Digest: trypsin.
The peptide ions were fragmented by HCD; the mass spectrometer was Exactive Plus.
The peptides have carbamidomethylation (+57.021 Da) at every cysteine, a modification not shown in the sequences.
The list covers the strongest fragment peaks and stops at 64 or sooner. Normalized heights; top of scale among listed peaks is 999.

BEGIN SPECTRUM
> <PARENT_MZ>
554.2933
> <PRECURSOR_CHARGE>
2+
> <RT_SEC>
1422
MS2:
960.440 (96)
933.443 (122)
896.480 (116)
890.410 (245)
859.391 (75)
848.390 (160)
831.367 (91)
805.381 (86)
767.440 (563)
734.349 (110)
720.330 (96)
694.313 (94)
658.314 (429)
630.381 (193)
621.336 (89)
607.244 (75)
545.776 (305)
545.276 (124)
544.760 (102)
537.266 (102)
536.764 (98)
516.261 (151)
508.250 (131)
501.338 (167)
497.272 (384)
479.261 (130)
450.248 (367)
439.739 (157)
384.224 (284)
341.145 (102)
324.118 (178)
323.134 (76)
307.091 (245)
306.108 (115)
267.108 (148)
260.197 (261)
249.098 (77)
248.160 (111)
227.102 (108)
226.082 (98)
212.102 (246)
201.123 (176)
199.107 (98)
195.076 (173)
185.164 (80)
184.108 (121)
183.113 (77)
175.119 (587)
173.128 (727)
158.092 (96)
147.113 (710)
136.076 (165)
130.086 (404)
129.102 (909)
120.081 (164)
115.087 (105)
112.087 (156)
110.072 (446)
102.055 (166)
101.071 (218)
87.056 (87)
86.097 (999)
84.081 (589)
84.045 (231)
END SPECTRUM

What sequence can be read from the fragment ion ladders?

The precursor is at m/z 554.2933, its charge is 2+, and its neutral mass is 1106.572 Da.

Stepping through the y ions from the C-terminus, beginning from water plus a proton (19.018):
y1 147.113: +128.095 = K
y2 260.197: +113.084 = L/I
y4 501.338: +241.141 = maybe L/I + Q; order not shown
y5 630.381: +129.043 = E
y6 767.440: +137.059 = H
y7 896.480: +129.040 = E
Last y -> MH+ (whole peptide): 211.10 = maybe N + P; order not shown

Beginning at a proton (1.007), read the b ions from the N-terminus:
b2 212.102: +211.095 = maybe N + P; order not shown
b3 341.145: +129.043 = E
b5 607.244: +266.099 = maybe E + H; order not shown
b6 720.330: +113.086 = L/I
b7 848.390: +128.060 = Q
Delta (MH+ - H2O - last b): 241.18 = maybe K + L/I; order not shown

Putting the steps together: {211.095}EHELQLK. This is not a full sequence. L stands for leucine or isoleucine, which have the same mass.

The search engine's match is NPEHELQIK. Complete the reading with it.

NP accounts for the 211.095 gap (calc. 211.096).
The peptide's calculated mass is 1106.572 Da.

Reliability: confident, 99%
Assignments: 86.097 = L/I immonium; 129.102 = y1-H2O; 147.113 = y1; 84.081 = K-NH3 immonium; 767.440 = y6; 110.072 = H immonium; 130.086 = y1-NH3; 497.272 = y8 2+; 545.776 = precursor-NH3 2+; 384.224 = y6 2+; 260.197 = y2; 212.102 = b2; 84.045 = E-H2O immonium; 101.071 = Q immonium; 630.381 = y5; 324.118 = b3-NH3; 195.076 = b2-NH3; 501.338 = y4; 102.055 = E immonium; 848.390 = b7; 439.739 = y7-H2O 2+; 267.108 = internal-EH; 508.250 = internal-HELQ; 184.108 = a2; 896.480 = y7; 734.349 = internal-PEHELQ; 227.102 = internal-PE; 341.145 = b3; 199.107 = internal-PE-CO; 720.330 = b6; 831.367 = b7-NH3; 87.056 = a1; 249.098 = internal-EH-H2O; 323.134 = b3-H2O; 607.244 = b5